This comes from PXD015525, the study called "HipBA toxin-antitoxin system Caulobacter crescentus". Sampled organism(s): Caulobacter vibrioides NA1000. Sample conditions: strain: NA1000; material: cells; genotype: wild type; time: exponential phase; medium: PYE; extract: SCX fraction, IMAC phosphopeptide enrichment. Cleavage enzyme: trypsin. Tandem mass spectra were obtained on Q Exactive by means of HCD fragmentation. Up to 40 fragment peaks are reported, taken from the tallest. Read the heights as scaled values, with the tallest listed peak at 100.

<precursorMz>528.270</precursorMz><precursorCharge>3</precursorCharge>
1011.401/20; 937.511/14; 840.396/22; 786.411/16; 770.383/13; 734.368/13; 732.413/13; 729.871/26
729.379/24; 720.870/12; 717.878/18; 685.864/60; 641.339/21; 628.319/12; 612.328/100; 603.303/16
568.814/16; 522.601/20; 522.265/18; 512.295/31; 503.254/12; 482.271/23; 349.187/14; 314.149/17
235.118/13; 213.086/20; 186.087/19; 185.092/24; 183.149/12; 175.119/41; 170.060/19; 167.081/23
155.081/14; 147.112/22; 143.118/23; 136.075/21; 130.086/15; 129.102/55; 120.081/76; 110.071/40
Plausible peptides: {"(fo)-PSFSRPLEESLHR": "80%"}
Matched peaks:
ion	m/z
y10(2+)	612.33
imm F	120.08
y11(2+)	685.86
y1	175.12
imm H	110.07
y4	512.30
a2	185.09
y12(2+)	729.38
y5	641.34
b2	213.09
p-NH3(3+)	522.60
p-H2O(3+)	522.27
y9(2+)	568.81
y6	770.38
y12-NH3(2+)	720.87